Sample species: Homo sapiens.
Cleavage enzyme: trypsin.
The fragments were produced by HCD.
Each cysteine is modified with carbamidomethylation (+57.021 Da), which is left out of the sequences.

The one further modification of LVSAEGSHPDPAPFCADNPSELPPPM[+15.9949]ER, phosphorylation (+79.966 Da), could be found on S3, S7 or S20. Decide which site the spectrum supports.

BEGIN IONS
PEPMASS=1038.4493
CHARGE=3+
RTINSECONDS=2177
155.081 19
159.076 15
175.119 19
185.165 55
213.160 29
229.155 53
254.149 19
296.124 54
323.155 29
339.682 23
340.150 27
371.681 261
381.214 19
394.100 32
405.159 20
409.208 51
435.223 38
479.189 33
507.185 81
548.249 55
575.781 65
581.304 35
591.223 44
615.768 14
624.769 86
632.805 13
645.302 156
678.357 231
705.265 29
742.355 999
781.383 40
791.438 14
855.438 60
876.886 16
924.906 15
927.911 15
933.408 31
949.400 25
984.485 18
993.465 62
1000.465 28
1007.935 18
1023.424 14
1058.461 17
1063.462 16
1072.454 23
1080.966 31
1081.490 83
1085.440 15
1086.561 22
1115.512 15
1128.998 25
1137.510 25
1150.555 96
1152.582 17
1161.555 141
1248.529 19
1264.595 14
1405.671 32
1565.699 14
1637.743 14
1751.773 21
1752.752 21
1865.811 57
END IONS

S20 carries the modification: LVSAEGSHPDPAPFCADNPS[+79.9663]ELPPPM[+15.9949]ER. ion(s): y(10)^2 at 624.769, b(10) at 993.465 and b(12) at 1161.555 | fits: S20 | does not fit: S7. The assignment to S20 agrees with y(10)^2 at 624.769, b(10) at 993.465 and b(12) at 1161.555, while the assignment to S3 does not.

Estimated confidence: fairly high
Peaks accounted for:
mz,ion
175.119,y(1)
548.249,y(4)
645.302,y(5)
323.155,y(5)^2
742.355,y(6)
371.681,y(6)^2
855.438,y(7)
984.485,y(8)
1248.529,y(10)
624.769,y(10)^2
213.160,b(2)
781.383,b(8)
993.465,b(10)
1161.555,b(12)
1405.671,b(14)
1565.699,b(15)
1751.773,b(17)
1865.811,b(18)
933.408,b(18)^2
581.304,y(5)-CH4SO
678.357,y(6)-CH4SO
339.682,y(6)-CH4SO^2
791.438,y(7)-CH4SO
1150.555,y(10)-H3PO4
575.781,y(10)-H3PO4^2
615.768,y(10)-H2O^2
1264.595,y(11)-H3PO4
632.805,y(11)-H3PO4^2
927.911,y(16)-H3PO4^2
1080.966,b(21)-H3PO4^2
1137.510,b(22)-H3PO4^2
185.165,a(2)
159.076,SA internal
394.100,PS[+79.9663]E internal
405.159,PFC internal
507.185,PS[+79.9663]EL internal
591.223,PFCAD internal
705.265,PFCADN internal